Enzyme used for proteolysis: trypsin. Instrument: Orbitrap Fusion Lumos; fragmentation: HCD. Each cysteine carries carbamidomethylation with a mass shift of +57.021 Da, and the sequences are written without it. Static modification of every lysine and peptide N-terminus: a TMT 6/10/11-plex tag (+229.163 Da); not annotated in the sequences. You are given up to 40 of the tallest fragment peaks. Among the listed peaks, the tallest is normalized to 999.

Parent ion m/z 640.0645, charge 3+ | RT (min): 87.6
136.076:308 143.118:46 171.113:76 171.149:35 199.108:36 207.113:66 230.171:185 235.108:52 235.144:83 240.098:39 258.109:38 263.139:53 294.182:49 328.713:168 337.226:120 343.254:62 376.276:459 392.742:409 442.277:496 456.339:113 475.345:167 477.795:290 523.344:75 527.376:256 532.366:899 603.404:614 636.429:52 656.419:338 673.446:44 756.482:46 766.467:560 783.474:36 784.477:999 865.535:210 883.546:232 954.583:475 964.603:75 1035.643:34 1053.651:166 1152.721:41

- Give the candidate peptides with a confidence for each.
  ILAEQVAVVYAGVK 99%

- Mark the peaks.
  imm Y = 136.076, VA-CO internal = 143.118, VA internal = 171.113, YA-CO internal = 207.113, cleaved tag = 230.171, YA internal = 235.108, VY-CO internal = 235.144, EQ-H2O internal = 240.098, EQ internal = 258.109, VY internal = 263.139, b1 = 343.254, y1 = 376.276, b2 = 456.339, y2 = 475.345, b3 = 527.376, y3 = 532.366, y4 = 603.404, b4 = 656.419, a5 = 756.482, y5 = 766.467, b5 = 784.477, y6 = 865.535, b6 = 883.546, b7 = 954.583, y7 = 964.603, y8 = 1035.643, b8 = 1053.651, b9 = 1152.721

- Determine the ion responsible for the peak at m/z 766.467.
  What appears at m/z 766.467 is y5, namely the last 5 residues (YAGVK), charge 1+.

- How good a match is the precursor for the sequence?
  The calculated m/z is 640.0641, so the error is +0.6 ppm.

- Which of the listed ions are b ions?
  b1, b2, b3, b4, b5, b6, b7, b8 and b9.

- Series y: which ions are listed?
  y1, y2, y3, y4, y5, y6, y7 and y8.